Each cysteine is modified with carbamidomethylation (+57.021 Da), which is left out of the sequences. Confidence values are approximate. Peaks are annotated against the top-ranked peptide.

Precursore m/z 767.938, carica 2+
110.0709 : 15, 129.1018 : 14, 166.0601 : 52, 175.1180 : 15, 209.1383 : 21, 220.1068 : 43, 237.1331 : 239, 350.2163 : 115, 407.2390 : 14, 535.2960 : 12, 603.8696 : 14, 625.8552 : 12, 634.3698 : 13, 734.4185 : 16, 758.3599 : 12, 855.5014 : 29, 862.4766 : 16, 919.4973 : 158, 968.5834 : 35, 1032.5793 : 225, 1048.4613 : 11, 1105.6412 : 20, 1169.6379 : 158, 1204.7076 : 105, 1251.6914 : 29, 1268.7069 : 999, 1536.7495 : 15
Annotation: 175.12 [y1]; 862.48 [b11]; 919.50 [b12]; 1032.58 [b13]; 1251.69 [y14]
Top candidate: GLLGGAPAGAPGIKEAR
Assignment confidence: probable, 90%
Modified residues: none
Intensity explained: 18%
Cleavages seen: 5 of 16

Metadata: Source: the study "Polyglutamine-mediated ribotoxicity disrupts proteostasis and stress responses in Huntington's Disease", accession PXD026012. The study covers Homo sapiens and Mus musculus. The sample: method: HCD, Orbitrap MS/MS peak list (MaxQuant). The protease used was trypsin. The peak lists were processed by MaxQuant, which moves fragments of known charge to their 1+ m/z.